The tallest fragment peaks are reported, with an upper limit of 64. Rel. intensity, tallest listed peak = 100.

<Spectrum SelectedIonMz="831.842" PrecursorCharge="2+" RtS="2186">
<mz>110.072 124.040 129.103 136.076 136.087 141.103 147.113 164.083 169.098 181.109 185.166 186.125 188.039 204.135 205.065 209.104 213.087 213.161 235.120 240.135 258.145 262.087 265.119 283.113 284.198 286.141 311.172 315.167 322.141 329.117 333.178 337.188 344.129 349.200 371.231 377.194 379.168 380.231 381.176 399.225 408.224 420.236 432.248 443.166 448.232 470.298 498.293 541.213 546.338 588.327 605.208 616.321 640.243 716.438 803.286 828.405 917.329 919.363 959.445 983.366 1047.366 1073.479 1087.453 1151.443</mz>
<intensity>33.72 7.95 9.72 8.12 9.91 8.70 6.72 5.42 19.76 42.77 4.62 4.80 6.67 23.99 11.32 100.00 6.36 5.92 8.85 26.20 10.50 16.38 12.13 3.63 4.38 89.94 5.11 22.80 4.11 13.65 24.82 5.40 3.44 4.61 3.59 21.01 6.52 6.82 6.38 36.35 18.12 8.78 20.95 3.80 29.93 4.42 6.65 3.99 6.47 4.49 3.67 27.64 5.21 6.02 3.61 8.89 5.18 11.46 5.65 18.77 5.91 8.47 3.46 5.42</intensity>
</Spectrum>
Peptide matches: {"HAPAAPAPDMGGM[Oxidation]GGM[Oxidation]Y": "very high"}
Modified residues: oxidation on M13 and oxidation on M16
Monoisotopic mass: 1661.6636 Da
Explained intensity: 51%
Source protein: Chaperonin GroEL (groEL, A0AA87TFM2)
Position in protein: 528-544
Annotated peaks:
329.117 → y2
443.166 → y4
1047.366 → y10
209.104 → b2
377.194 → b4
448.232 → b5
616.321 → b7
828.405 → b9
959.445 → b10
1073.479 → b12
265.119 → y2-CH4SO
322.141 → y3-CH4SO
640.243 → y7-CH4SO
983.366 → y10-CH4SO
181.109 → a2
349.200 → a4
420.236 → a5
588.327 → a7
240.135 → int APA
262.087 → int GGM[Oxidation]
311.172 → int APAA
337.188 → int PAAP
344.129 → int PDM
381.176 → int PAPD
408.224 → int PAAPA
605.208 → int PDMGGM[Oxidation]
110.072 → imm(H)
136.076 → imm(Y)

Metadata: Experimental condition: organism: Treponema sp. T19; material: cell pellet. Digestion of the proteins employed trypsin. The spectra were recorded on Q Exactive.